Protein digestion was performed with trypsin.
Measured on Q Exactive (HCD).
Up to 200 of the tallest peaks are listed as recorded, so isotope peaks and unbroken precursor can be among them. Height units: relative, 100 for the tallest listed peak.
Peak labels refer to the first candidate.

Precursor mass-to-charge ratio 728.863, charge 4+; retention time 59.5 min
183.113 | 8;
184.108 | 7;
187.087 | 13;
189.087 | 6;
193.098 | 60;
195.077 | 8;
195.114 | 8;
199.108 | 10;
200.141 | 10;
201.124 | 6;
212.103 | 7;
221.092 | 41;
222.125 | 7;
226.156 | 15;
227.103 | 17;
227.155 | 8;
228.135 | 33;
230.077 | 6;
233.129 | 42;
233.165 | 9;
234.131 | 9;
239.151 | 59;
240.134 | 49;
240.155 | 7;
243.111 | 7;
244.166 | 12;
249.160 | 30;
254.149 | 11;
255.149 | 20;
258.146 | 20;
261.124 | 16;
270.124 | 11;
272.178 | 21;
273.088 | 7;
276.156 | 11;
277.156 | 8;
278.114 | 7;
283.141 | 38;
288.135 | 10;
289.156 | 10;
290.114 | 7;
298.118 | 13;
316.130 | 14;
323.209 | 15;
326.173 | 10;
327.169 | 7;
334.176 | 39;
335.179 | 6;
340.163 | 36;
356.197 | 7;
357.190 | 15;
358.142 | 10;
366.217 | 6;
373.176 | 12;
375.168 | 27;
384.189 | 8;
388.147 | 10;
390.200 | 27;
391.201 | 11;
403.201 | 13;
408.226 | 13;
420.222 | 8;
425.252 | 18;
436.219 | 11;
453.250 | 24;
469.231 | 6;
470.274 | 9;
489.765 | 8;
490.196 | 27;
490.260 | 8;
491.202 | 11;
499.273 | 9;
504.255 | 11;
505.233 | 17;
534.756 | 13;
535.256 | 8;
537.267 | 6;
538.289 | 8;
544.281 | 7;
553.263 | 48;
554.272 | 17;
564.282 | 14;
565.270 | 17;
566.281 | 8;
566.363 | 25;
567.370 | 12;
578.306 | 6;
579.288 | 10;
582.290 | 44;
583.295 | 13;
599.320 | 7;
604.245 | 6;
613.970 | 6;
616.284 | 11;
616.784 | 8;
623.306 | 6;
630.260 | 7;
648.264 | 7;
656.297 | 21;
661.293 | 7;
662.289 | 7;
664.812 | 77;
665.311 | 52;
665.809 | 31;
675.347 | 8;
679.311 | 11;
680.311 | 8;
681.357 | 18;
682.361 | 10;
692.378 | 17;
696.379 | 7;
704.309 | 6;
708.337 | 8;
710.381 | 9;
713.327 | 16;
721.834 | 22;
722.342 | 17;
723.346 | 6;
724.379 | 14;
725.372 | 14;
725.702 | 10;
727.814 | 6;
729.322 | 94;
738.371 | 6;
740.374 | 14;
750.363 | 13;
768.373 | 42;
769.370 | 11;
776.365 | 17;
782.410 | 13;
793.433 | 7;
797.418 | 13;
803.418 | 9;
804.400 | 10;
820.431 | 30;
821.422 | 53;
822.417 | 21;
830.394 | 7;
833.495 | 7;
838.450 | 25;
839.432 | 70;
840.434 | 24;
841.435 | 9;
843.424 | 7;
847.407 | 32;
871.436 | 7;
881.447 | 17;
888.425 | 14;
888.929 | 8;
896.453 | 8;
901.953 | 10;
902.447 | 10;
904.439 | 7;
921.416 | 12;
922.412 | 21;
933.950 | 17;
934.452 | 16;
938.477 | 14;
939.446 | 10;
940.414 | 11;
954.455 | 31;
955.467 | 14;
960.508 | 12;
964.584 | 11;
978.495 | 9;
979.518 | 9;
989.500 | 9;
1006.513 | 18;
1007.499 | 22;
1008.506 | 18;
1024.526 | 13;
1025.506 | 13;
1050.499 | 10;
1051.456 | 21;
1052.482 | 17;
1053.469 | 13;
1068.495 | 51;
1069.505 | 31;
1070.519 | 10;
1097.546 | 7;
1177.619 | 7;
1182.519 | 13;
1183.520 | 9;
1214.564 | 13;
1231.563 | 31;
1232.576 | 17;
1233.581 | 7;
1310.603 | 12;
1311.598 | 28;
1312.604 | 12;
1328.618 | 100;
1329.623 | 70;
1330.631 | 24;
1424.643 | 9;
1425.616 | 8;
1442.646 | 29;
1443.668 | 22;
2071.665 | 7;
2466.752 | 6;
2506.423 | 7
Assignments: y2 = 276.156, y3 = 390.200, y4 = 553.263, y5 = 681.357, y6 = 782.410, y7 = 839.432, y7++ = 420.222, y8 = 954.455, y9 = 1068.495, y9++ = 534.756, y10 = 1231.563, y10++ = 616.284, y11 = 1328.618, y11++ = 664.812, y12 = 1442.646, y12++ = 721.834, y15++ = 888.425, b8 = 838.450, b9 = 1024.526, y2-H2O = 258.146, y3-NH3 = 373.176, y3-NH3++ = 187.087, y4-H2O = 535.256, y9-H2O = 1050.499, y9-NH3 = 1051.456, y11-H2O = 1310.603, y11-NH3 = 1311.598, y11-NH3++ = 656.297, y12-H2O = 1424.643, y12-NH3 = 1425.616, y12-NH3++ = 713.327, b2-H2O = 239.151, b2-NH3 = 240.134, b6-H2O = 578.306, b6-NH3 = 579.288, b7-NH3 = 692.378, b8-H2O = 820.431, b8-NH3 = 821.422, b9-H2O = 1006.513, b9-NH3 = 1007.499, b9-NH3++ = 504.255, b11-NH3 = 1177.619, internal NP-CO = 184.108, internal GY-CO = 193.098, internal IN-CO = 200.141, internal NP = 212.103, internal GY = 221.092, internal KP = 226.156, internal IN = 228.135, internal ND = 230.077, internal PY-CO = 233.129, internal GQG = 243.111, internal YI-CO = 249.160, internal PY = 261.124, internal YI = 277.156, internal YN = 278.114, internal PGQ = 283.141, internal EW-CO = 288.135, internal EW-H2O = 298.118, internal EW = 316.130, internal IGY = 334.176, internal PGQG = 340.163, internal GQGL = 356.197, internal NPY = 375.168, internal NDGT = 388.147, internal YIN = 391.201, internal PGQGL = 453.250, internal PYND = 490.196, internal PGQGLE = 582.290, internal PYNDGT = 648.264, internal PY-CO iso1 = 234.131, b2-H2O iso1 = 240.155, internal IGY iso1 = 335.179, internal PYND iso1 = 491.202, internal PGQGLE iso1 = 583.295, y10++ iso1 = 616.784, y11++ iso1 = 665.311, y11++ iso2 = 665.809, y5 iso1 = 682.361, y12++ iso1 = 722.342, y7 iso1 = 840.434, y7 iso2 = 841.435, y15++ iso1 = 888.929, b9-NH3 iso1 = 1008.506, y9 iso1 = 1069.505, y10 iso1 = 1232.576, y10 iso2 = 1233.581, y11-NH3 iso1 = 1312.604, y11 iso1 = 1329.623, y11 iso2 = 1330.631
Candidate sequences:
1) QKPGQGLEWIGYINPYNDGTKYNEK: almost certain
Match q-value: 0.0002